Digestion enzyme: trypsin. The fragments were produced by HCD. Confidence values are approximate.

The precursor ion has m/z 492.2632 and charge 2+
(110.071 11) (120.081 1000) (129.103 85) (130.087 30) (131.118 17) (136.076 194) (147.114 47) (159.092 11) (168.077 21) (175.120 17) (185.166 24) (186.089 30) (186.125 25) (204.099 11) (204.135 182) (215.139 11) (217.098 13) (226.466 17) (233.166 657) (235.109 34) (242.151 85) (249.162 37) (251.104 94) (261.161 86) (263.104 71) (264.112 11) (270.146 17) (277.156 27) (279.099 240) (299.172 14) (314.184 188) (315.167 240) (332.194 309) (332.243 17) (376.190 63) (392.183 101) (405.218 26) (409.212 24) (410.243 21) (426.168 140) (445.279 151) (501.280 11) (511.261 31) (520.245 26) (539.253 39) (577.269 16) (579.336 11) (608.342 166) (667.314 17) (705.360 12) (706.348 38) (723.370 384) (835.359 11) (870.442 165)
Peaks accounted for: y1 +K 147.11, y2 +G 204.14, y3 +Q 332.19, y4 +I 445.28, y5 +Y 608.34, y6 +D 723.37, y7 +F 870.44, b2 +LF 261.16, b3 +D 376.19, b4 +Y 539.25, y1-H2O 129.10, y1-NH3 130.09, y2-H2O 186.13, y3-H2O 314.18, y3-NH3 315.17, y6-H2O 705.36, y6-NH3 706.35, a2 233.17, a4 511.26, internal QG 186.09, internal FD-CO 235.11, internal IQ 242.15, internal YI-CO 249.16, internal DY-CO 251.10, internal FD 263.10, internal YI 277.16, internal DY 279.10, internal IQG 299.17, internal DYI 392.18, internal YIQ 405.22, internal FDY 426.17, internal DYIQ 520.25, imm. F 120.08, imm. Y 136.08
Putative peptide: LFDYIQGK
Estimated probability: 0.99
Chemical formula: C47H70N10O13
Theoretical neutral mass: 982.5124 Da
Precursor mass error: -0.5 ppm
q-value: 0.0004
Precursor neutral mass: 982.512 Da
Order taken from the database: none